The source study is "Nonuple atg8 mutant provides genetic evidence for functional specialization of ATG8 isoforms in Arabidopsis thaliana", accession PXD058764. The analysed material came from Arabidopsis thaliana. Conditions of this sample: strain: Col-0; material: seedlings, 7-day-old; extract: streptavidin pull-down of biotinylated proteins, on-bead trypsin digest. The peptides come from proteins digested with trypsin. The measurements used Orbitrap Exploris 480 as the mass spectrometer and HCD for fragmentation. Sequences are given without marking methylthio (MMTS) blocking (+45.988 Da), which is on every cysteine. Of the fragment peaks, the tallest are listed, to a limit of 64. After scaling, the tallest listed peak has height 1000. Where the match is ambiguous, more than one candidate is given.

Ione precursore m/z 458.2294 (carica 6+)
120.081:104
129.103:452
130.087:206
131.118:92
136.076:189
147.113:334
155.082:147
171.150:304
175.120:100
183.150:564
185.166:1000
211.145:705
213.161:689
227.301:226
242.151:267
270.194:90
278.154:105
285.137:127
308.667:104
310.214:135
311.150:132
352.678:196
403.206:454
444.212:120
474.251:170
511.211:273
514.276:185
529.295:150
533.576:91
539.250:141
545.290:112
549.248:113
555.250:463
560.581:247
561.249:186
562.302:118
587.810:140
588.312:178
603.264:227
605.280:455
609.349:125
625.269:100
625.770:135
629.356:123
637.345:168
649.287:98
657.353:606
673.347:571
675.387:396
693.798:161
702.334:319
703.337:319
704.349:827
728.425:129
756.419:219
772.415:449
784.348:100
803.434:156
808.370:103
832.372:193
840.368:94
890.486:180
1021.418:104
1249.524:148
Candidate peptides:
1. RIM(ox)GAAGVPLVPGYHGHEQDIDHMK: 90%
Modifications: oxidation on M3
Elemental formula: C119H186N36O35S2
Precursor error: +0.2 ppm
Matched intensity: 24%
Bonds covered: 9 of 24
Measured neutral mass: 2743.333 Da
What each peak is: y1 147.113, y2 278.154, y14++ 832.372, y14+++ 555.250, b2 270.194, b4 474.251, b5 545.290, b6++ 308.667, b7 673.347, b8 772.415, y1-H2O 129.103, y1-NH3 130.087, b13-H2O++ 609.349, VPL internal 310.214, PGYHGH internal 649.287, Y immonium 136.076